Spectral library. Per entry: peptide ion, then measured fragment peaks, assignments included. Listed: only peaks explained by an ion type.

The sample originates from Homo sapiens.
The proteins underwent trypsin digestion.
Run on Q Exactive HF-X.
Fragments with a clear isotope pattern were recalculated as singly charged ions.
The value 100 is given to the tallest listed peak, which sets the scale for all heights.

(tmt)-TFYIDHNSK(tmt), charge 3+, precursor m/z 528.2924
110.072: 100.0 = imm H
120.081: 9.3 = imm F
136.076: 21.1 = imm Y
225.099: 5.5 = DH-CO internal
230.171: 75.1 = cleaved tag
252.110: 4.7 = HN internal
253.094: 7.6 = DH internal
303.224: 4.0 = a1
331.219: 14.9 = b1
376.277: 27.0 = y1
450.293: 4.8 = a2
463.310: 42.7 = y2
478.288: 29.7 = b2
560.325: 8.3 = y3-NH3
577.353: 31.2 = y3
613.357: 12.1 = a3
641.352: 38.1 = b3
726.442: 3.8 = a4
754.437: 3.8 = b4
869.464: 15.1 = b5
Certainty: 0.99

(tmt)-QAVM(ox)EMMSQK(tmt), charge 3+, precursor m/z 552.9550
102.055: 11.1 = imm E
104.053: 22.0 = imm M
230.171: 100.0 = cleaved tag
358.230: 16.4 = b1
376.277: 63.0 = y1
429.267: 34.4 = b2
487.310: 13.2 = y2-NH3
500.341: 15.5 = a3
504.336: 22.2 = y2
528.336: 65.7 = b3
591.368: 37.5 = y3
611.374: 11.5 = b4-CH4SO
675.372: 31.5 = b4
722.409: 18.9 = y4
740.416: 29.8 = b5-CH4SO
804.415: 34.3 = b5
Certainty: 0.99